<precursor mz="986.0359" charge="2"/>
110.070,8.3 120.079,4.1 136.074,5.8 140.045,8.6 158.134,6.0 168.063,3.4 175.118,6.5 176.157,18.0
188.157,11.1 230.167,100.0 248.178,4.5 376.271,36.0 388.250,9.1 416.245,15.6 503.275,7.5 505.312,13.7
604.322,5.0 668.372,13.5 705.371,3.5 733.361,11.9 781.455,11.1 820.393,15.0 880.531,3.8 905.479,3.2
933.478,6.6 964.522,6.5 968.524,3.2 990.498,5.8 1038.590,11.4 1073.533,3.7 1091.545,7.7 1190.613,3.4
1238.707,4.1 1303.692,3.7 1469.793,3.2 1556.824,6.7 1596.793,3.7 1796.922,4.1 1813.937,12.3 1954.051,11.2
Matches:
* (tmt)-WSTESIGTVLYEK(tmt) (high)
Modified residues: a TMT 6/10/11-plex tag on the N-terminus and a TMT 6/10/11-plex tag on K13; Molecular formula: C85[13C]8H145N17[15N]2O27; Calculated mass: 1970.0766 Da; Precursor mass error: -9.8 ppm; Matched intensity: 71%; Backbone bonds with an ion: 12 of 12; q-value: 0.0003; Protein's organism: Nematostella vectensis; Residues whose order the peaks leave open: none
Peak annotations: 136.074 = imm Y | 230.167 = cleaved tag | 376.271 = y1 | 388.250 = a1 | 416.245 = b1 | 503.275 = b2 | 505.312 = y2 | 604.322 = b3 | 668.372 = y3 | 705.371 = a4 | 733.361 = b4 | 781.455 = y4 | 820.393 = b5 | 880.531 = y5 | 905.479 = a6 | 933.478 = b6 | 990.498 = b7 | 1038.590 = y7 | 1073.533 = b8-H2O | 1091.545 = b8 | 1190.613 = b9 | 1238.707 = y9 | 1303.692 = b10

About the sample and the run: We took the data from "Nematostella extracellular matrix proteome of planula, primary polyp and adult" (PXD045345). The sample is from Nematostella vectensis. Conditions of this sample: material: decellularized mesoglea (extracellular matrix). Peptides were produced with trypsin as the protease. Spectra were acquired on Q Exactive.